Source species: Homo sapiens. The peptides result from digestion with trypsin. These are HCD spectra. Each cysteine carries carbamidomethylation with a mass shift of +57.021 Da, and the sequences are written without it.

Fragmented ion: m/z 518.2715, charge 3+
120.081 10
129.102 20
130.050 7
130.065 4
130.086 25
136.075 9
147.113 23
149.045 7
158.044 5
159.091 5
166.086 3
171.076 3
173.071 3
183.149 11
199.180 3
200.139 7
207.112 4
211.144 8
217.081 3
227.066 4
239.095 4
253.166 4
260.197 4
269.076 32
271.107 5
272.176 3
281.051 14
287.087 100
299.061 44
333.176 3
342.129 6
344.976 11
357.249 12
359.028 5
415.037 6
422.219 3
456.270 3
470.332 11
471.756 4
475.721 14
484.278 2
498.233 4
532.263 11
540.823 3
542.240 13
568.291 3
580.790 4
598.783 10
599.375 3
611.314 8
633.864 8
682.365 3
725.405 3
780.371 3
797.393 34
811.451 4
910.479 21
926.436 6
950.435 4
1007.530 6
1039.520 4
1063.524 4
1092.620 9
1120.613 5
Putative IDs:
1. [Acetyl]-DEWLRPEDLPIK	high
Modifications: acetylation on the N-terminus | Formula: C71H109N17O22 | Error: -0.4 ppm | Explained intensity: 53% | Species: Homo sapiens | Observed mass: 1551.793 Da
Annotation: 129.102 [y1-H2O] | 130.050 [a1] | 130.086 [y1-NH3] | 147.113 [y1] | 158.044 [b1] | 159.091 [W immonium] | 183.149 [internal-LP-CO] | 211.144 [internal-LP] | 260.197 [y2] | 269.076 [b2-H2O] | 287.087 [b2] | 342.129 [internal-PED] | 357.249 [y3] | 456.270 [internal-WLR] | 470.332 [y4] | 475.721 [b7-H2O^2] | 484.278 [y8^2] | 498.233 [internal-RPED] | 540.823 [y9^2] | 542.240 [b8^2] | 598.783 [b9^2] | 633.864 [y10^2] | 811.451 [y7] | 950.435 [b7-H2O]